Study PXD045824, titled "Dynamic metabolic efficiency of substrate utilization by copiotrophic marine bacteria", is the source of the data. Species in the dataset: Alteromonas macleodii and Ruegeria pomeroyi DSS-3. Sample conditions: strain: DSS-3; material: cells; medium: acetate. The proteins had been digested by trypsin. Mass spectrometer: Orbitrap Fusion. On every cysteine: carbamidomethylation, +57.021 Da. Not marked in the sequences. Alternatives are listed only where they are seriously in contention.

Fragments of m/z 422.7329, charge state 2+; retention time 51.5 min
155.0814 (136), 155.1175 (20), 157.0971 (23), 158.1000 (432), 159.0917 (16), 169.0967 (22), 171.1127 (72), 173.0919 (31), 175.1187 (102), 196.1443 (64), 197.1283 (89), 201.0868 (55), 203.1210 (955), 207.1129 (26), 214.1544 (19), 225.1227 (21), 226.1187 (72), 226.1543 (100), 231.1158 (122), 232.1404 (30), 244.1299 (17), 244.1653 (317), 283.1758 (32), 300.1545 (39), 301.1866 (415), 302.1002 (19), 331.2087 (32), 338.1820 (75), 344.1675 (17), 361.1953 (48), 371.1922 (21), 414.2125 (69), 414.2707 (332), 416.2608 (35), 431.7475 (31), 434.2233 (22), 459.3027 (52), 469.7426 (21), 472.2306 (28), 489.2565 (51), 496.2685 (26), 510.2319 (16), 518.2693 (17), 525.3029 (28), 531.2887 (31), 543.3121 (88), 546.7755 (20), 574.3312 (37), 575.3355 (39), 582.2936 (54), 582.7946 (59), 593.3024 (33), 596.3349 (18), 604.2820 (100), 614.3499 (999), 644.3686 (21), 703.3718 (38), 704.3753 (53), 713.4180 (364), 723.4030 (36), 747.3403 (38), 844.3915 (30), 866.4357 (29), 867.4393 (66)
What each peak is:
y2	244.1653
y3	301.1866
y4	414.2707
y5	543.3121
y6	614.3499
y7	713.4180
b2	231.1158
y2-H2O	226.1543
y3-H2O	283.1758
y5-H2O	525.3029
y6-H2O	596.3349
a2	203.1210
internal-GP	155.0814
internal-AE-CO	173.0919
internal-AE	201.0868
internal-VAE	300.1545
internal-AELG	371.1922
Likeliest peptide: MVAELGPK
Posterior probability: 99%
Mods: none
Formula: C37H65N9O11S
Cleavages seen: 6 of 7
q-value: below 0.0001
Protein match: Malate synthase G (glcB, Q5LPK9)
Position in protein: 42-49
Order not shown by the fragments: P7-K8
Apparently also in the isolation window: GIGPAYEDKVGR, 3+, precursor 421.22. Ions: b2 171.1127, y1 175.1187, y2 232.1404, y3 331.2087, y4 459.3027, y5 574.3312, y6 703.3718, y7 866.4357